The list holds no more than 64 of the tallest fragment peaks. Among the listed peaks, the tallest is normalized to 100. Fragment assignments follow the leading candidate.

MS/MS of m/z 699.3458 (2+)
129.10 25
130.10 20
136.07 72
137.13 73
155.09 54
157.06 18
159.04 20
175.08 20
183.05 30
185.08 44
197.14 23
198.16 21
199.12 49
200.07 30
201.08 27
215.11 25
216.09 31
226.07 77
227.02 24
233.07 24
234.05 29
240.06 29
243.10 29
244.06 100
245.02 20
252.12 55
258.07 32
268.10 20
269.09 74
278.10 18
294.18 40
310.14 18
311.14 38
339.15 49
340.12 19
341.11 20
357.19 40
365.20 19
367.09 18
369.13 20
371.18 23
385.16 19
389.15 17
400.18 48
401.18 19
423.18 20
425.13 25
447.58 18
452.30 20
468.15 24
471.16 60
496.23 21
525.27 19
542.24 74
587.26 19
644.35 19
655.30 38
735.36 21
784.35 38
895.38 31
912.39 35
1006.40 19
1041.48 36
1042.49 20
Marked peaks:
- 137.13: y1-18
- 155.09: y1
- 216.09: a2
- 226.07: b2-18
- 244.06: b2
- 269.09: y2
- 339.15: b3-18
- 357.19: b3
- 400.18: y3
- 468.15: b4-18
- 471.16: y4
- 542.24: y5
- 655.30: y6
- 784.35: y7
- 912.39: y8
- 1041.48: y9
- 1042.49: y9 iso1
Proposed sequence: ENLEQEIAAMNK[+8.0142]
Estimated confidence: 0.99
PTMs: a heavy SILAC label on K12; Calculated mass: 1396.6748 Da; Cleavages seen: 10 of 11; Neutral mass: 1396.677 Da; Order taken from the database: E1-N2

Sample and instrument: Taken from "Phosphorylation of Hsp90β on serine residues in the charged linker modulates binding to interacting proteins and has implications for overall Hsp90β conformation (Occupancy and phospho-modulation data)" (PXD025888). organism=Homo sapiens. Acquisition instrument: Orbitrap Fusion. Fragment tolerance: 0.5 m/z.